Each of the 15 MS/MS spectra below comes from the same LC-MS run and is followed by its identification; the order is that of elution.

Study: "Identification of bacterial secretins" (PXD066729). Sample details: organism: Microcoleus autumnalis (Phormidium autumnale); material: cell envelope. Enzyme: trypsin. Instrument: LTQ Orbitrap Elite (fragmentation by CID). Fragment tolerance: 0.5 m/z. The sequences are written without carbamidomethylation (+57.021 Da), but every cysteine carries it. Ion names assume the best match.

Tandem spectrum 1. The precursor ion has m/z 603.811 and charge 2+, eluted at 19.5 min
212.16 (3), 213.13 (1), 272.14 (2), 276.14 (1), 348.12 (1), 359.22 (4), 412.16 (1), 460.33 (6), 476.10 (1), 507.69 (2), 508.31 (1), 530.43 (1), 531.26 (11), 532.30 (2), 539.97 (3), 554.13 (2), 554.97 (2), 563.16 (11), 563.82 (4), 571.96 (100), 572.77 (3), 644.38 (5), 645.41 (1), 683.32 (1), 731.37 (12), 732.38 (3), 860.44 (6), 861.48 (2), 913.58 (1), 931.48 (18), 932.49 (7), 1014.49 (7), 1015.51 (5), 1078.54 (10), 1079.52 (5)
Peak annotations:
y2 272.14
y3 359.22
y4 460.33
y5 531.26
y6 644.38
y7 731.37
y8 860.44
y9 931.48
y10 1078.54
y10++ 539.97
b2 276.14
b5 563.16
b10-H2O 1014.49
y5 M+1 532.30
y6 M+1 645.41
y7 M+1 732.38
y8 M+1 861.48
y9 M+1 932.49
y10 M+1 1079.52
Suggested sequence: KM[+15.9949]AESLATSPR (0.99)

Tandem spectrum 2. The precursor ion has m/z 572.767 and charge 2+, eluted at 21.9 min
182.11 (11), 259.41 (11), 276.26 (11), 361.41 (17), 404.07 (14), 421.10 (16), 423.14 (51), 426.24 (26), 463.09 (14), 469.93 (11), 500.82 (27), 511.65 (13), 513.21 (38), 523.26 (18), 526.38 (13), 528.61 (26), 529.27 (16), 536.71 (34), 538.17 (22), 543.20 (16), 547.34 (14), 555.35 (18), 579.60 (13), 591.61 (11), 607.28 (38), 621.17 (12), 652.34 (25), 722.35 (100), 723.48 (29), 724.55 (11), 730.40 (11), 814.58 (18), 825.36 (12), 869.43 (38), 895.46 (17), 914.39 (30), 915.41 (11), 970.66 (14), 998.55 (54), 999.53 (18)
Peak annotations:
y2 276.26
y3 423.14
y4 538.17
b3 421.10
b5 607.28
b6 722.35
b7 869.43
b8 998.55
y8-H2O++ 513.21
b3-NH3 404.07
b6 M+1 723.48
b8 M+1 999.53
Suggested sequence: TYRGEDFEK (0.98)

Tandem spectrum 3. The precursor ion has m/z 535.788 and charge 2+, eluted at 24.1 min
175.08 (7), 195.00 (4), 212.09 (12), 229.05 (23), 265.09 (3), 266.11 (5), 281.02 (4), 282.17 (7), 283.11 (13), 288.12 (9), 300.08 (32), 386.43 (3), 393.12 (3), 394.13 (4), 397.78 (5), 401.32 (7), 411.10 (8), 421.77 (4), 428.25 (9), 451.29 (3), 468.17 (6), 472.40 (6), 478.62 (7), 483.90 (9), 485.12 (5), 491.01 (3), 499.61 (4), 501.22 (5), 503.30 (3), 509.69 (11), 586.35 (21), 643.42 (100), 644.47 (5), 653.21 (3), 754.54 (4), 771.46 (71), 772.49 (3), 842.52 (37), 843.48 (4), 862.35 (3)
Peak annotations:
y1 175.08
y2 288.12
y3 401.32
y4 472.40
y6 586.35
y7 643.42
y8 771.46
y9 842.52
y9++ 421.77
b2 229.05
b3 300.08
b4 428.25
b2-NH3 212.09
b3-H2O 282.17
b3-NH3 283.11
b4-NH3 411.10
b5-NH3 468.17
b8-NH3 653.21
y7 M+1 644.47
y8 M+1 772.49
y9 M+1 843.48
Suggested sequence: NNAQGGGALLR (0.99)

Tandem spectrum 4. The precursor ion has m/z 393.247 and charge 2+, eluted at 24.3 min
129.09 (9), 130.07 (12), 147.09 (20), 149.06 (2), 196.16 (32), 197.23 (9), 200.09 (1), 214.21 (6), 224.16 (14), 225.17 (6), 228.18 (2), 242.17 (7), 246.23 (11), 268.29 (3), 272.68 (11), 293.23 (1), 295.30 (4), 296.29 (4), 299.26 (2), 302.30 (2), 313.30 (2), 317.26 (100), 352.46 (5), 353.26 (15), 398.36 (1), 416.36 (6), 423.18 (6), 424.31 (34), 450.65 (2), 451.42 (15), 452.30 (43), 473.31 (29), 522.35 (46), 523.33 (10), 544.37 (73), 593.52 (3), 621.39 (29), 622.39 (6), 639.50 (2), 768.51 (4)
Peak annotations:
y1 147.09
y2 246.23
y3 317.26
y4 416.36
y5 473.31
y6 544.37
y6++ 272.68
b2 242.17
b3 313.30
b7 639.50
y1-H2O 129.09
y1-NH3 130.07
y2-H2O 228.18
y3-H2O 299.26
b2-H2O 224.16
b3-H2O 295.30
b3-NH3 296.29
b4-NH3 353.26
b5-H2O 451.42
b5-NH3 452.30
b6-H2O 522.35
b7-H2O 621.39
a2 214.21
Suggested sequence: QLAGVAVK (0.99)

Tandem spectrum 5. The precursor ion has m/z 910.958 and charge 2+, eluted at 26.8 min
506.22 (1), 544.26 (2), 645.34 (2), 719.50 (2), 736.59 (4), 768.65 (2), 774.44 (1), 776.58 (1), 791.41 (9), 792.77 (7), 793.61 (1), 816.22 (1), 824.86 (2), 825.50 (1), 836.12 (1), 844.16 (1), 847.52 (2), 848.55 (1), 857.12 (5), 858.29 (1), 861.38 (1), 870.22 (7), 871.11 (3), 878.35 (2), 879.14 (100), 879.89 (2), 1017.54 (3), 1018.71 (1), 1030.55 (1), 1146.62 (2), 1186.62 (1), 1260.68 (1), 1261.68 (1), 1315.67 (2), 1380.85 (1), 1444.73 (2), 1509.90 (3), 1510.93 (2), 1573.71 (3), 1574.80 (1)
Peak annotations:
y4 506.22
y6 791.41
y8 1017.54
y9 1146.62
y12++ 768.65
y13++ 824.86
b9 1030.55
b10 1186.62
b11 1315.67
b12 1444.73
b13 1573.71
b5-NH3 544.26
y8 M+1 1018.71
b13 M+1 1574.80
Suggested sequence: TALM[+15.9949]QNELIREEETK (0.90)

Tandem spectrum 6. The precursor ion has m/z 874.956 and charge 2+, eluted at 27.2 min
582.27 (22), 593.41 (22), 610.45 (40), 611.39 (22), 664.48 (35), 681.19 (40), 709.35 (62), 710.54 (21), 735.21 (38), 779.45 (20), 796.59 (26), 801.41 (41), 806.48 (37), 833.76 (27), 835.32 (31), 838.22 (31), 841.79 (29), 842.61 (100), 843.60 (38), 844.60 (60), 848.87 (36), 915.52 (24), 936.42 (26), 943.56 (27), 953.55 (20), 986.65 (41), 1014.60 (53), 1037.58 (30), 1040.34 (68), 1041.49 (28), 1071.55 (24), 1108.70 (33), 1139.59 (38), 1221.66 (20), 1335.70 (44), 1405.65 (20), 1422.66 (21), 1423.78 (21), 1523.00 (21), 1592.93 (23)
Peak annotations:
y7 735.21
y8 806.48
y9 953.55
y10 1040.34
y11 1139.59
y13 1335.70
y14 1422.66
y16 1592.93
b6 610.45
b7 709.35
b8 796.59
b9 943.56
b10 1014.60
b11 1071.55
y9-NH3 936.42
y12-NH3 1221.66
y14-NH3 1405.65
b6-NH3 593.41
b8-NH3 779.45
a6 582.27
a9 915.52
b7 M+1 710.54
y10 M+1 1041.49
y14 M+1 1423.78
Suggested sequence: RAVSPVVSFAGTNSNSR (0.99)

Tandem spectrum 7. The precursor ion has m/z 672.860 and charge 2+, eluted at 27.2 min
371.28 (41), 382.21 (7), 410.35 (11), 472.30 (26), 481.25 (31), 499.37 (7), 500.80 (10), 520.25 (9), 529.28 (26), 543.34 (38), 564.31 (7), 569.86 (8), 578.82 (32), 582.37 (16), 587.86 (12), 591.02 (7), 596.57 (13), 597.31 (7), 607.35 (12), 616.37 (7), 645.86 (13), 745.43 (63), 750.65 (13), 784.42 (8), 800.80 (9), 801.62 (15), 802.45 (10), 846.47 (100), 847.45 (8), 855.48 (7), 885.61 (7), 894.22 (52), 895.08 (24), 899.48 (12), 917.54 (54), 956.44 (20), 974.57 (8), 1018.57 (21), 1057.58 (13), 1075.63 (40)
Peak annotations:
y3 371.28
y4 472.30
y5 543.34
y7 745.43
y8 846.47
y9 917.54
y10 1018.57
y11 1075.63
y12++ 587.86
y13++ 616.37
b6 499.37
b9 802.45
b11 974.57
y9-H2O 899.48
y10-H2O++ 500.80
y11-H2O 1057.58
y11-H2O++ 529.28
y13-H2O++ 607.35
b5-H2O 410.35
b6-H2O 481.25
b7-H2O 582.37
b9-H2O 784.42
b10-H2O 855.48
b11-H2O 956.44
y8 M+1 847.45
Suggested sequence: LGVGTATSDATPVR (0.99)

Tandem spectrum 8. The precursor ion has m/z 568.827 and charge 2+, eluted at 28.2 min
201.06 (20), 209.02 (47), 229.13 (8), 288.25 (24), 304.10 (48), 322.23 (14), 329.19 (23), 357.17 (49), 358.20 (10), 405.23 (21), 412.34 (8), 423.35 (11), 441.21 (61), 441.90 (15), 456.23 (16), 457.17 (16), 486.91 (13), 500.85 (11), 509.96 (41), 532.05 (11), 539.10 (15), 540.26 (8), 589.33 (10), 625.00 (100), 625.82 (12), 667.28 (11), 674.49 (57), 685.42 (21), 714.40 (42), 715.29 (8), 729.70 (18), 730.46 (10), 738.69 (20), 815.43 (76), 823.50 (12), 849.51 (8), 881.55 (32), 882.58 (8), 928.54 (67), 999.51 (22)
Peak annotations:
y2 288.25
y6 714.40
y7 815.43
y8 928.54
y9 999.51
b2 209.02
b3 322.23
b4 423.35
b8 849.51
b4-H2O 405.23
b6-H2O 589.33
b3-H2O or b6++ 304.10
y6 M+1 715.29
Suggested sequence: HAITPSLELR (0.99)

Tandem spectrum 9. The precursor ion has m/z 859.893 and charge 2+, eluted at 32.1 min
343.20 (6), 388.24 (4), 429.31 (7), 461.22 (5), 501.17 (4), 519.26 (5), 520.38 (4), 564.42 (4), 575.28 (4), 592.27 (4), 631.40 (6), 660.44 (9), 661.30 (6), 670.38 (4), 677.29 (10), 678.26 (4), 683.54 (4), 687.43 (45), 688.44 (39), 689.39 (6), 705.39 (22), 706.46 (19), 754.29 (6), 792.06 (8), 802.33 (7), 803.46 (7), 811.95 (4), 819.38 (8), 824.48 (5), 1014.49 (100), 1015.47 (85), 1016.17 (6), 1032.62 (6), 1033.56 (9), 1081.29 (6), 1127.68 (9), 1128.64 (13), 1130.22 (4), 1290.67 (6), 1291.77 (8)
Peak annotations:
y4 461.22
y6 687.43
y9 1014.49
y10 1127.68
y11 1290.67
b4 429.31
b5 592.27
b6 705.39
b9 1032.62
y6-NH3 670.38
b5-NH3 575.28
a6 677.29
Suggested sequence: WGGQYLPDDPEGTQR (0.90)

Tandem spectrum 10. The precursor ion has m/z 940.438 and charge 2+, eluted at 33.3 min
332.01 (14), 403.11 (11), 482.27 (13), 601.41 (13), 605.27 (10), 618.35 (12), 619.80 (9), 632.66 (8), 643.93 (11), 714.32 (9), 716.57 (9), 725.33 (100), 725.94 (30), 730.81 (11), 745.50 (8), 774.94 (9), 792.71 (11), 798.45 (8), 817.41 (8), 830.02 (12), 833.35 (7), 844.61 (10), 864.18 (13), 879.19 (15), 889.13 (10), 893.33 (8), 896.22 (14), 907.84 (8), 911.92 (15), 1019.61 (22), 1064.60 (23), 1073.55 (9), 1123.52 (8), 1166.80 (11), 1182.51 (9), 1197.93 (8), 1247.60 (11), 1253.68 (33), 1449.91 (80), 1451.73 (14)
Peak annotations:
y6 618.35
y8 817.41
y10 1019.61
y11 1166.80
y12 1253.68
y14 1449.91
y14++ 725.33
y15++ 774.94
b3 332.01
b7 714.32
y6-NH3 601.41
y14-H2O++ 716.57
a8 833.35
Suggested sequence: DTDVPVSFSDAQATEAAR (0.90)

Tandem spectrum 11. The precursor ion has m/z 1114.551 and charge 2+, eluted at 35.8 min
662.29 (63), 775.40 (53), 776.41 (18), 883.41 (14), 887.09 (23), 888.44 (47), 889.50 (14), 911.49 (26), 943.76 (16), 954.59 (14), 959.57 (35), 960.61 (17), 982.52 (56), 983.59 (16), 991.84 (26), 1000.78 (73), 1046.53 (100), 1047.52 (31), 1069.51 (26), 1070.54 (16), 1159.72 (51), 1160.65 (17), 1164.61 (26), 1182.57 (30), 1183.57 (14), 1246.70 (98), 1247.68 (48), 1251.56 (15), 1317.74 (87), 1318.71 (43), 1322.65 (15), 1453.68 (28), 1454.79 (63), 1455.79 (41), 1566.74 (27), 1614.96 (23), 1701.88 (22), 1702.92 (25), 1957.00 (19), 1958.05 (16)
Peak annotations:
y6 662.29
y7 775.40
y8 888.44
y9 959.57
y10 1046.53
y11 1159.72
y12 1246.70
y13 1317.74
y14 1454.79
y15 1614.96
y16 1701.88
y17++ 887.09
y18++ 943.76
y19++ 1000.78
b8 911.49
b9 982.52
b10 1069.51
b11 1182.57
b14 1453.68
b15 1566.74
b19 1957.00
b11-H2O 1164.61
b12-H2O 1251.56
b13-H2O 1322.65
a8 883.41
a9 954.59
y7 M+1 776.41
y8 M+1 889.50
y9 M+1 960.61
b9 M+1 983.59
y10 M+1 1047.52
b10 M+1 1070.54
y11 M+1 1160.65
b11 M+1 1183.57
y12 M+1 1247.68
y13 M+1 1318.71
y14 M+1 1455.79
y16 M+1 1702.92
b19 M+1 1958.05
Suggested sequence: LDNLASCHASLSALLSSSEPR (0.99)

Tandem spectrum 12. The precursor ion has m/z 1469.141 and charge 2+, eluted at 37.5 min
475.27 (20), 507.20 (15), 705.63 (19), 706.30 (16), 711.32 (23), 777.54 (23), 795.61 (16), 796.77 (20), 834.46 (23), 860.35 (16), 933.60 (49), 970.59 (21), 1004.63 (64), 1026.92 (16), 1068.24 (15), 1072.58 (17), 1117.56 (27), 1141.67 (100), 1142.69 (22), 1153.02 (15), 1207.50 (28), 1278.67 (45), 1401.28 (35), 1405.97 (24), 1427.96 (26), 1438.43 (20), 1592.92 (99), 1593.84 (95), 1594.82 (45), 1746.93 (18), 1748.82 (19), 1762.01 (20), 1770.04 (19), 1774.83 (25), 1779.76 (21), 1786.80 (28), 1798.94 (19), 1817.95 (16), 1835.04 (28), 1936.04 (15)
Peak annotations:
y6 777.54
y8 933.60
y9 1004.63
y10 1141.67
y11 1278.67
y15 1592.92
b6 795.61
y17-H2O 1746.93
y18-NH3 1835.04
b17-NH3 1779.76
y7 or b7-H2O 834.46
y10 M+1 1142.69
y15 M+1 1593.84
Suggested sequence: [-17.0265]-QFTFQCGSFSGDGSGLHHAVGAWDETR (0.90)

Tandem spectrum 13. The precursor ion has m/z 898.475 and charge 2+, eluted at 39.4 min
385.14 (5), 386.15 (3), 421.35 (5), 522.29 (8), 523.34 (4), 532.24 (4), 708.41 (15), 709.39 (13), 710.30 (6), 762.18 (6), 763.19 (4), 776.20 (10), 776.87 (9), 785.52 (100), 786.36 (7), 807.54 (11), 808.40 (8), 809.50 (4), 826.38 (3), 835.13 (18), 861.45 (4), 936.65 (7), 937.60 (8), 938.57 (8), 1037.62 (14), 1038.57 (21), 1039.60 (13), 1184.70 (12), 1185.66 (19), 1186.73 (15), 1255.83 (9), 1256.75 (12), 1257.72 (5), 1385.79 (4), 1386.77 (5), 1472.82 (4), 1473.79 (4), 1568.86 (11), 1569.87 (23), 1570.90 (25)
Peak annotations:
y3 421.35
y4 522.29
y5 708.41
y6 807.54
y7 936.65
y8 1037.62
y9 1184.70
y10 1255.83
y13 1568.86
y13-H2O++ 776.20
b11-H2O 1256.75
Suggested sequence: KVPSEAFTEVWTFVR (0.99)

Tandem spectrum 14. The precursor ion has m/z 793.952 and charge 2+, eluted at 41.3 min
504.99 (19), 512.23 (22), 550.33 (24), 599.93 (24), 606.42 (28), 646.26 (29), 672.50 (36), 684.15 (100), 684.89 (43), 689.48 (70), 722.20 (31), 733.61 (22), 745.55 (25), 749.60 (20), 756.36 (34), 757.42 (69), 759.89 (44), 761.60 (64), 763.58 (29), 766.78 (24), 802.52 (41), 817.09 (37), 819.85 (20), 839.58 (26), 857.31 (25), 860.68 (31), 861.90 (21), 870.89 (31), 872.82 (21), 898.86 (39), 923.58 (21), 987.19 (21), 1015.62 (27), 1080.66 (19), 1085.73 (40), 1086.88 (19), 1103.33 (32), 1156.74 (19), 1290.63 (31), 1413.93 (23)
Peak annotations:
y6 689.48
y7 802.52
y10 1085.73
y11 1156.74
y13++ 684.15
b7 672.50
y10 M+1 1086.88
Suggested sequence: GYPIAGLLLESQVAR (0.90)

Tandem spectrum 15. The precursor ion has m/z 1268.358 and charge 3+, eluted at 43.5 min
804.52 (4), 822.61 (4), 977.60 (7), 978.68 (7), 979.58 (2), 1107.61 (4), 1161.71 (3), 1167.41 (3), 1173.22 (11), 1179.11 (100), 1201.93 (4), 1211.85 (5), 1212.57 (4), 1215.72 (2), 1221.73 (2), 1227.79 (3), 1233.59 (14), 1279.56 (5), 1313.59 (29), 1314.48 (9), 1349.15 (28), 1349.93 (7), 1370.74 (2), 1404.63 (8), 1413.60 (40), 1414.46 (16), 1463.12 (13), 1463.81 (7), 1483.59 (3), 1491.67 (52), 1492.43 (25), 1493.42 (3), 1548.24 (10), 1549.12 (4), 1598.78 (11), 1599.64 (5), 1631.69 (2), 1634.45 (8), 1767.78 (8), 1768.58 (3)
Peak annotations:
y9 977.60
y26++ 1313.59
y27++ 1349.15
y28++ 1413.60
y29++ 1463.12
y30++ 1491.67
y31++ 1548.24
y32++ 1598.78
y36++ 1767.78
y36+++ 1179.11
y37+++ 1211.85
b9 822.61
b11 978.68
b12 1107.61
b11 M+1 979.58
Suggested sequence: GLVPGLATLGVEAPVNAAGVSGQIVYHVGVPVGTSVDFR (0.90)